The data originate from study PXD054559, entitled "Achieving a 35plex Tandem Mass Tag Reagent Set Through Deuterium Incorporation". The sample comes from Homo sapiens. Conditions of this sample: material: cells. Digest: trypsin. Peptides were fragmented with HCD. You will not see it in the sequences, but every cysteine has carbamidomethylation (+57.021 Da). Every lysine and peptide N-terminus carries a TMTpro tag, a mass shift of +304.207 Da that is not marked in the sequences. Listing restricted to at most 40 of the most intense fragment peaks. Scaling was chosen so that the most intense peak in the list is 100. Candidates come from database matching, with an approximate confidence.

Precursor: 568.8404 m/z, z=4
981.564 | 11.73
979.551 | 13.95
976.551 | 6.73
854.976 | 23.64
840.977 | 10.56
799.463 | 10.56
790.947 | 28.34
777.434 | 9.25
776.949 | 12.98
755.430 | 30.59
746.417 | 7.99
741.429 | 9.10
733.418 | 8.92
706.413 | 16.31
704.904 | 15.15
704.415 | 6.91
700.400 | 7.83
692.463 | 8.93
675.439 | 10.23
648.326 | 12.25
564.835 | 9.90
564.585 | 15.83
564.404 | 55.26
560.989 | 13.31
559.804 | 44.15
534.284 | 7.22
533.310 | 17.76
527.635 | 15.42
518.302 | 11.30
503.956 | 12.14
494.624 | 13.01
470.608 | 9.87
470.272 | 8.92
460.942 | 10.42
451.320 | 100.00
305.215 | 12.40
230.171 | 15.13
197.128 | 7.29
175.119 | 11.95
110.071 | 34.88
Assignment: RKQEEETAQLK
Match probability: 95%
PTMs: only the fixed ones
Chemical formula: C80[13C]21H173N21[15N]6O30
Calculated mass: 2271.3368 Da
Precursor mass error: -1.9 ppm
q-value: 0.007
From protein: Rab GTPase-activating protein 1-like, isoform 10 (RABGAP1L, B7ZAP0)
Protein positions: 77-87
Organism: Homo sapiens
Order not fixed by the main ion series: R1-E6
Interpreted peaks: {"451.320": "y1 +K", "564.404": "y2 +L", "692.463": "y3 +Q", "704.904": "b6²⁺", "470.272": "b6³⁺", "755.430": "b7²⁺ +T", "503.956": "b7³⁺", "790.947": "b8²⁺ +A", "527.635": "b8³⁺", "854.976": "b9²⁺ +Q", "675.439": "y3-NH3", "746.417": "b7-H2O²⁺", "564.585": "prec-NH3⁴⁺", "305.215": "cleaved tag", "470.608": "b6³⁺ 13C", "564.835": "prec-NH3⁴⁺ 13C"}